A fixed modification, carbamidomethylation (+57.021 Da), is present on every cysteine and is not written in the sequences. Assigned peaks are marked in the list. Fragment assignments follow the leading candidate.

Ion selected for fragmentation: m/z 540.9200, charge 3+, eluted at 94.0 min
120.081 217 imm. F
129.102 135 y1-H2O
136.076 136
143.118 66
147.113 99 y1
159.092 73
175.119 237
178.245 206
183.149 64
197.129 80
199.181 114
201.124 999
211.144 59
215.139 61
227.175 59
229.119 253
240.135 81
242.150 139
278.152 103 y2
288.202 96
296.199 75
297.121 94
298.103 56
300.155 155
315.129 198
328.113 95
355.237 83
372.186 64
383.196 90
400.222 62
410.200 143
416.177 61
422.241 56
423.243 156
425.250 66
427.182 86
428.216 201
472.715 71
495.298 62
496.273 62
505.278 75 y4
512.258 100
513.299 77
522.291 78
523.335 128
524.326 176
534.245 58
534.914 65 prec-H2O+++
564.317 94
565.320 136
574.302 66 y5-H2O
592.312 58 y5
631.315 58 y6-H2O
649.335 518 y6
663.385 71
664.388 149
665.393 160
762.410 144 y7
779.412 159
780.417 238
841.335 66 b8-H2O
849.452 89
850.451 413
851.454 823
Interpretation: DGTSVEFTIGSNIMK and a sodium ion in place of a proton (+21.982 Da), position not fixed by the fragments [40%]

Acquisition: Material from Moorella thermoacetica ATCC 39073 was analysed. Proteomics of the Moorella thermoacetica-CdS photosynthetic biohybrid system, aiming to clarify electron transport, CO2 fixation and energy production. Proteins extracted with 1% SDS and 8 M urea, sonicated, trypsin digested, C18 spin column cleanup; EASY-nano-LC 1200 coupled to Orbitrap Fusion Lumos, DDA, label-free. The sample: strain: ATCC 39073. Cleaved with trypsin. Note that the data were acquired on Orbitrap Fusion Lumos with HCD fragmentation.